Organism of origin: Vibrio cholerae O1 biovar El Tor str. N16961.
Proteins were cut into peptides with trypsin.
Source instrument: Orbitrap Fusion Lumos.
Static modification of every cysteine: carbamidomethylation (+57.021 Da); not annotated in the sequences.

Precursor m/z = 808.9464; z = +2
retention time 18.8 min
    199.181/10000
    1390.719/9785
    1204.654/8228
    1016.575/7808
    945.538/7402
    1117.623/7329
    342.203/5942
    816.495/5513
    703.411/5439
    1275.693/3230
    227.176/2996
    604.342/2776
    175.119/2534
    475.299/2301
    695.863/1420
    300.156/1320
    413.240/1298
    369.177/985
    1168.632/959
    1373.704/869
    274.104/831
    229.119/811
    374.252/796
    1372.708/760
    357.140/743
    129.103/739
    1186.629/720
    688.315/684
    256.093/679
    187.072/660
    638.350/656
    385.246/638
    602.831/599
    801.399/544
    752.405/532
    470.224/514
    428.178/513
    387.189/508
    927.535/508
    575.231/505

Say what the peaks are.
199.18 -> a2 | 1390.72 -> y13 | 1204.65 -> y11 | 1016.58 -> y9 | 945.54 -> y8 | 1117.62 -> y10 | 342.20 -> b3 | 816.50 -> y7 | 703.41 -> y6 | 1275.69 -> y12 | 227.18 -> b2 | 604.34 -> y5 | 175.12 -> y1 | 475.30 -> y4 | 695.86 -> y13++ | 300.16 -> int. IDA | 413.24 -> b4 | 1373.70 -> y13-NH3 | 274.10 -> int. DAS | 229.12 -> int. ID | 374.25 -> y3 | 1372.71 -> y13-H2O | 256.09 -> int. DAS-H2O | 187.07 -> int. DA | 638.35 -> y12++ | 385.25 -> a4 | 602.83 -> y11++ | 801.40 -> b8 | 752.41 -> y14++ | 387.19 -> int. IDAS | 927.54 -> y8-H2O

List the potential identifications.
1) LIDASTAEIVETAKR	confident, 99%

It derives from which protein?
Small ribosomal subunit protein uS10 (rpsJ, Q9KNY3), residues 17 to 31.

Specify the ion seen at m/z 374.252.
The peak at m/z 374.252 is the ion y3, which here means the last 3 residues (AKR), charge 1+.